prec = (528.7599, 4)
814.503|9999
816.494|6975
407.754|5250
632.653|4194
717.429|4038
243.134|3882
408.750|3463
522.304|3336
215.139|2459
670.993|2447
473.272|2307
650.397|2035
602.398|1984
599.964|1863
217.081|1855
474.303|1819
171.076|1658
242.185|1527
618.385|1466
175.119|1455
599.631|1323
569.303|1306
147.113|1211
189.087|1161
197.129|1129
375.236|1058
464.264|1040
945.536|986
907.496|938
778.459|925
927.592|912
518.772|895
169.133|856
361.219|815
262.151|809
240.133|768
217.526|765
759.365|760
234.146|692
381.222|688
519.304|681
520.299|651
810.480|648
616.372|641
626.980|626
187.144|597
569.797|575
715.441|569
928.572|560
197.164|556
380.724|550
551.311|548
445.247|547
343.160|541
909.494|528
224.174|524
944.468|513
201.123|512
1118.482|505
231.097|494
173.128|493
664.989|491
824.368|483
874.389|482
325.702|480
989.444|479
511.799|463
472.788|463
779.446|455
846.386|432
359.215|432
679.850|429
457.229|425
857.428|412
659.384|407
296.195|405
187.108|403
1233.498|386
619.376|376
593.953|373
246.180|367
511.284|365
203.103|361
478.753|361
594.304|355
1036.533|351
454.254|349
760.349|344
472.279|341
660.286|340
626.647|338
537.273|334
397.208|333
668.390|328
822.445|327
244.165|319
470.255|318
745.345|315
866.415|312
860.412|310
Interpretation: TDVARDSTETEEQKFLSR (confidence 99%)
Modified residues: none
Molecular formula: C87H142N26O35
Monoisotopic mass: 2111.0131 Da
Precursor error: -1.2 ppm
Explained intensity: 27%
Backbone bonds with an ion: 14 of 17
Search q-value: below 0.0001
Taxon: Mus musculus
Measured neutral mass: 2111.010 Da
Peaks accounted for:
ion	m/z
y1	175.119
a2	189.087
b2	217.081
y2	262.151
y5²⁺	325.702
y3	375.236
y6-H2O²⁺	380.724
y6-NH3²⁺	381.222
y7-H2O²⁺	445.247
y7²⁺	454.254
y8²⁺	518.772
y4	522.304
y9²⁺	569.303
y15³⁺	599.631
y15³⁺ isotope	599.964
y16³⁺	632.653
y5	650.397
y17³⁺	670.993
b7	745.345
y6	778.459
b8	846.386
y7	907.496
y8	1036.533

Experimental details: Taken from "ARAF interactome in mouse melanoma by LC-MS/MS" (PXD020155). The sample originates from Mus musculus. The sample: strain: NRAS-mutated mouse melanoma cells; material: cultured melanoma cells; medium: HAM F-12 with 10% fetal bovine serum; extract: anti-ARAF immunoprecipitation, on-bead tryptic digest. Protein digestion was performed with trypsin. These are HCD spectra acquired on Q Exactive HF-X.